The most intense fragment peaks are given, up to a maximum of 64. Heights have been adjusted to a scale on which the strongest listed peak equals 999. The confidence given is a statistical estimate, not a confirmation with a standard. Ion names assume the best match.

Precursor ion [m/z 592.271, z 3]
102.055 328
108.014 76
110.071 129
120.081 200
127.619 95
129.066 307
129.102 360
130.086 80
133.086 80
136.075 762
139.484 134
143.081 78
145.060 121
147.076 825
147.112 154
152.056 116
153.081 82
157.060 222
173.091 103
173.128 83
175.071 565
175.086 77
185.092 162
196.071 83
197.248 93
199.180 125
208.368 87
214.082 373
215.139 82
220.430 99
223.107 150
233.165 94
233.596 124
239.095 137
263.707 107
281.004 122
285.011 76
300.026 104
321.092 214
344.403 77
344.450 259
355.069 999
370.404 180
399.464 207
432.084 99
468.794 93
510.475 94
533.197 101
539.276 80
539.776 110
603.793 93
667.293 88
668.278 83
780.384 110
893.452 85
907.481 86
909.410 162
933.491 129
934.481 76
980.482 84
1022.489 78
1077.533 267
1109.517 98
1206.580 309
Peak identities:
  147.112 y1
  668.278 y3
  909.410 y5
  1022.489 y6
  1109.517 y7
  1206.580 y8
  603.793 y8²⁺
  175.071 b2
  129.102 y1-H2O
  130.086 y1-NH3
  157.060 b2-H2O
  214.082 b3-H2O
  147.076 a2
  136.075 imm(Y)
Assignment: SSGSSYPSLLQC(gsh)LK
Match probability: 85%
Modifications: glutathionylation on C12
Molecular formula: C73H119N19O28S2
Calculated monoisotopic mass: 1773.7913 Da
Intensity explained: 37%
Bonds covered: 7 of 13
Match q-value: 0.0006
Protein match: Trypsin (P00761)
Location: 134-147
Neutral mass: 1773.791 Da
Order not fixed by the main ion series: G3-Y6, L10-Q11, C12-L13

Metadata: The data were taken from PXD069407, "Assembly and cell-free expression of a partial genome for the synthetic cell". The sample: material: cell-free expression reaction (PURE system); time: 16 h at 37 °C; extract: tryptic digest. Peptides were produced with trypsin as the protease. Which instrument? Q Exactive.